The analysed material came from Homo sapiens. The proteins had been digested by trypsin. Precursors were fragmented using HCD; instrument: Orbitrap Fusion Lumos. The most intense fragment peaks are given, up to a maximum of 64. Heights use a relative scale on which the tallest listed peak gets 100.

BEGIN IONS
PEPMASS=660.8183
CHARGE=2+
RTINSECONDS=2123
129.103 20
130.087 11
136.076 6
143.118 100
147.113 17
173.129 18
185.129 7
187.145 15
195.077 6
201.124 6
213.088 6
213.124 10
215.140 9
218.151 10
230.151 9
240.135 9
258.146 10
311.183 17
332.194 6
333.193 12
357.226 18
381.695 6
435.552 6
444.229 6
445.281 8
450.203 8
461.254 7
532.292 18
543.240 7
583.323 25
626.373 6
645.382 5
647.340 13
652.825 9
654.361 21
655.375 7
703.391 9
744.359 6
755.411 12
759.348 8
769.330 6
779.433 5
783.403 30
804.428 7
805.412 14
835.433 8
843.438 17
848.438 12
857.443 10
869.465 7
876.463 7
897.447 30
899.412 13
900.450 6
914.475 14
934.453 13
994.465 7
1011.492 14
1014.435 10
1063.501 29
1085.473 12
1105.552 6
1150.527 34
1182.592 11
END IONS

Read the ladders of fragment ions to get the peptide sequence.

The precursor at m/z 660.8183 with charge 2+ has a neutral mass of 1319.622 Da.

Series: y; read from: C-terminus; start: water plus a proton (19.018):
y1 147.113: +128.095 = K
y2 333.193: +186.080 = W
y3 461.254: +128.061 = Q
y4 532.292: +71.038 = A
y5 645.382: +113.090 = L/I
y6 805.412: +160.030 = C(+57.02)
y7 934.453: +129.041 = E
y8 1063.501: +129.048 = E
y9 1150.527: +87.026 = S
End of the y ladder to MH+: 170.10 = L/I with the terminal +57.02

The peptide assignment is [Carbamidomethyl]-ISEEC[Carbamidomethyl]IAQWK, for which the calculated mass is 1319.618 Da. The steps do not tell L from I, so the letters chosen there are not shown by the ladders.

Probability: 85%
Peak labels: 147.11 = y1+, 333.19 = y2+, 461.25 = y3+, 532.29 = y4+, 645.38 = y5+, 805.41 = y6+, 934.45 = y7+, 1063.50 = y8+, 1150.53 = y9+, 258.15 = b2+, 129.10 = y1-H2O+, 130.09 = y1-NH3+, 444.23 = y3-NH3+, 240.14 = b2-H2O+, 143.12 = a1+, 230.15 = a2+